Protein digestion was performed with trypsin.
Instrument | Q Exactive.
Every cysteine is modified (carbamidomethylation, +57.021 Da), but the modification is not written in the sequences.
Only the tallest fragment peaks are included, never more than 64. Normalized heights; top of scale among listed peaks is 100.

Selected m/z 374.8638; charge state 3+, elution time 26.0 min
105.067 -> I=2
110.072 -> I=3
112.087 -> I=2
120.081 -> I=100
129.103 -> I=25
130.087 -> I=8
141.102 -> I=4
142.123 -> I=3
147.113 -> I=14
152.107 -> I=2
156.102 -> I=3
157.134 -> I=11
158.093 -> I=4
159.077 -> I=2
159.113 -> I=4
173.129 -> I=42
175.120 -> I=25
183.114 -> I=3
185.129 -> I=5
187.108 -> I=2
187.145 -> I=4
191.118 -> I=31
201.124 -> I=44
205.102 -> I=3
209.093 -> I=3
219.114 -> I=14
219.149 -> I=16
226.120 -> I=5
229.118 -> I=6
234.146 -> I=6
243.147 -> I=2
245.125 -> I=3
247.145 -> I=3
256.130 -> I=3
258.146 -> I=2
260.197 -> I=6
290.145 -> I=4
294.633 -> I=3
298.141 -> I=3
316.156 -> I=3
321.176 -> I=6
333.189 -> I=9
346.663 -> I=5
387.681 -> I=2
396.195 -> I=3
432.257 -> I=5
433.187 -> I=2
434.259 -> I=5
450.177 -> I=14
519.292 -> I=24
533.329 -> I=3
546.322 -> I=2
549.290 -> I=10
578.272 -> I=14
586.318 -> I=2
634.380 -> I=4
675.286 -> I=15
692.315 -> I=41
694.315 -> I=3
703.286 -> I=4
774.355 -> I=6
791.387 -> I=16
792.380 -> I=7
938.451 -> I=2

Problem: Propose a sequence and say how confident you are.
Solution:
  IAFVNKCDR (confidence 0.99)

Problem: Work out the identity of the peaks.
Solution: 112.087 imm(R-NH3) | 120.081 imm(F) | 157.134 a2 | 158.093 y1-NH3 | 175.120 y1 | 185.129 b2 | 191.118 AF-CO internal | 219.114 AF internal | 219.149 FV-CO internal | 243.147 NK internal | 247.145 FV internal | 290.145 y2 | 346.663 y5^2+ | 387.681 y6-NH3^2+ | 396.195 y6^2+ | 450.177 y3 | 578.272 y4 | 675.286 y5-NH3 | 692.315 y5 | 774.355 y6-NH3 | 791.387 y6 | 938.451 y7

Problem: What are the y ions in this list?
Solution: y1, y2, y3, y4, y5, y6 and y7.

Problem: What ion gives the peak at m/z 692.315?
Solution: m/z 692.315 is identified as y5, representing the last 5 residues (NKCDR), charge 1+.

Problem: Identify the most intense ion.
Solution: Ion imm(F) is the peak at m/z 120.081: the immonium ion of phenylalanine.

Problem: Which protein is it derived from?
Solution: Elongation factor G (fusA, A0A0B7GY56, Treponema phagedenis), residues 132 to 140; it is shared, with other genes numbering 3.